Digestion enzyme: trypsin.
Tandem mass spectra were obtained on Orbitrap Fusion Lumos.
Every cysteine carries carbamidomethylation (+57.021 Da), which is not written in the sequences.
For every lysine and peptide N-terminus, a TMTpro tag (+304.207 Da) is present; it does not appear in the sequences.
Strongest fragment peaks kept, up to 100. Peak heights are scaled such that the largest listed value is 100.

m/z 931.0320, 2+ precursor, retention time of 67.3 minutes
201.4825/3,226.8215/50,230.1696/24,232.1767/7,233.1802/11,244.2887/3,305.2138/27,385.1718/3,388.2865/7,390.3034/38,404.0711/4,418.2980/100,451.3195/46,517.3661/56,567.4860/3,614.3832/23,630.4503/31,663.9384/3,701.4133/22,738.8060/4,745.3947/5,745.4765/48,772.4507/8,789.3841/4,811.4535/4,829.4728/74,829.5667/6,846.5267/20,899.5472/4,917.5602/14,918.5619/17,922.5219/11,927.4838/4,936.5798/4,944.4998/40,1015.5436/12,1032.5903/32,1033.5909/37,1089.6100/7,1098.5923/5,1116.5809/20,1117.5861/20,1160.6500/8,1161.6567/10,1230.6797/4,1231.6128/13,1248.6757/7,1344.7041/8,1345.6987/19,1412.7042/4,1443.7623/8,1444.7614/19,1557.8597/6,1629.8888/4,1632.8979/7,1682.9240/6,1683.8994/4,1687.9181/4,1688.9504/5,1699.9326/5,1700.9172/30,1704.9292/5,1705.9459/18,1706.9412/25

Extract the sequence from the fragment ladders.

A neutral mass of 1860.049 Da follows from the precursor at m/z 931.0320 with charge 2+.

y ladder as read from the C-terminus, with water plus a proton (19.018) as the base:
y1 451.3195: +432.3017 = K(+304.21)
y2 614.3832: +163.0637 = Y
y3 701.4133: +87.0301 = S
y4 772.4507: +71.0374 = A
y5 829.4728: +57.0221 = G
y6 944.4998: +115.0270 = perhaps D
y7 1015.5436: +71.0438 = A
y8 1116.5809: +101.0373 = T
y9 1231.6128: +115.0319 = D
y10 1344.7041: +113.0913 = L/I
y11 1443.7623: +99.0582 = V
Taking the last y ion from MH+ leaves 417.29 = L/I with the terminal +304.21

b series (read from the N-terminus; start 1.007, a proton):
b1 418.2980: +417.2907 = L/I with the terminal +304.21
b2 517.3661: +99.0681 = V
b3 630.4503: +113.0842 = L/I
b4 745.4765: +115.0262 = D
b5 846.5267: +101.0502 = T
b6 917.5602: +71.0335 = A
b7 1032.5903: +115.0301 = perhaps D
b8 1089.6100: +57.0197 = G
b9 1160.6500: +71.0400 = A
MH+ minus water minus the last b ion: 682.40 = an unassigned stretch

Together the steps give LVLDTA<115.0301>GASYK, with each open stretch written as its mass. Each L may be isoleucine.

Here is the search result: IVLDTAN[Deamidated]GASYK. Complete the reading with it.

N[Deamidated] weighs 115.027, for the gap of 115.0301.
The peptide's calculated mass is 1860.049 Da.

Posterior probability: 99%
Ions assigned: {"305.2138": "tag ion", "390.3034": "a1+", "418.2980": "b1+", "451.3195": "y1+", "517.3661": "b2+", "614.3832": "y2+", "630.4503": "b3+", "701.4133": "y3+", "745.4765": "b4+", "772.4507": "y4+", "829.4728": "y5+", "846.5267": "b5+", "899.5472": "b6-H2O+", "917.5602": "b6+", "922.5219": "prec-NH3++", "944.4998": "y6+", "1015.5436": "y7+", "1032.5903": "b7+", "1033.5909": "b7+ M+1", "1089.6100": "b8+", "1116.5809": "y8+", "1117.5861": "y8+ M+1", "1160.6500": "b9+", "1161.6567": "b9+ M+1", "1231.6128": "y9+", "1344.7041": "y10+", "1443.7623": "y11+"}